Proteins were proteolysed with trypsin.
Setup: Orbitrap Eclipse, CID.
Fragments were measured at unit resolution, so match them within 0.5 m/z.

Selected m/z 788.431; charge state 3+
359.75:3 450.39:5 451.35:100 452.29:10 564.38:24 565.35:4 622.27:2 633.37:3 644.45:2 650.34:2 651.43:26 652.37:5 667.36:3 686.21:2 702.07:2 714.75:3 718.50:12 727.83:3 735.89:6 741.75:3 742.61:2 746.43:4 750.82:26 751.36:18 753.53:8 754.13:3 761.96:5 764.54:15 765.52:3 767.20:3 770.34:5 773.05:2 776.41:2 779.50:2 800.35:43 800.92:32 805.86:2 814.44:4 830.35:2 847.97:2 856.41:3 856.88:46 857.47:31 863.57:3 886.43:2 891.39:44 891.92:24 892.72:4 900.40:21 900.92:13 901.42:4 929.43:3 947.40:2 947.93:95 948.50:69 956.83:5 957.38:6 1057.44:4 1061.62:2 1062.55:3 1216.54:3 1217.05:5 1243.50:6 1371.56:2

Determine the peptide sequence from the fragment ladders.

Neutral mass 2362.271 Da (precursor m/z 788.431, 3+).

Starting from water plus a proton (19.018), the y series reads from the C-terminus:
y1 451.35: +432.33 = K(+304.21)
y2 564.38: +113.03 = L/I
y3 651.43: +87.05 = S
y4 764.54: +113.11 = L/I
y5 863.57: +99.03 = V
Mass difference, last y ion to MH+: 1499.71 = residues not identified by this step

b ladder, starting at 1.007 for a proton, read from the N-terminus:
b 667.36: +666.35 = residues not identified by this step
b 814.44: +147.08 = F
b 929.43: +114.99 = D
b 1057.44: +128.01 = Q
b 1243.50: +186.06 = a gap (could be W, or A + D, or E + G, or S + V, in either order)
b 1371.56: +128.06 = Q

Between the cleavages of b 1371.56 and y 863.57, by the precursor mass: 129.16 = E

That gives <gap 666.35>FDQ<gap 186.06>QEVLSLK[TMTpro]; these steps do not settle the rest. Read L as L or I.

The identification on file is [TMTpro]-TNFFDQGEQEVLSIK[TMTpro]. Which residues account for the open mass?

666.35: [TMTpro]-TNF, 666.366 by calculation
186.06: GE, 186.064 by calculation
The whole peptide comes to 2362.267 Da, against 2362.271 measured.

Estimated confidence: 99%
Fragment ions: 451.35: y1, 452.29: y1 13C, 564.38: y2, 565.35: y2 13C, 622.27: b8²⁺, 633.37: y3-H2O, 650.34: b3-NH3, 651.43: y3, 652.37: y3 13C, 667.36: b3, 746.43: y4-H2O, 750.82: b10²⁺, 764.54: y4, 765.52: y4 13C, 800.35: b11²⁺, 814.44: b4, 847.97: b12-H2O²⁺, 856.88: b12²⁺, 863.57: y5, 891.39: b13-H2O²⁺, 900.40: b13²⁺, 929.43: b5, 947.93: b14-H2O²⁺, 1057.44: b6, 1243.50: b8, 1371.56: b9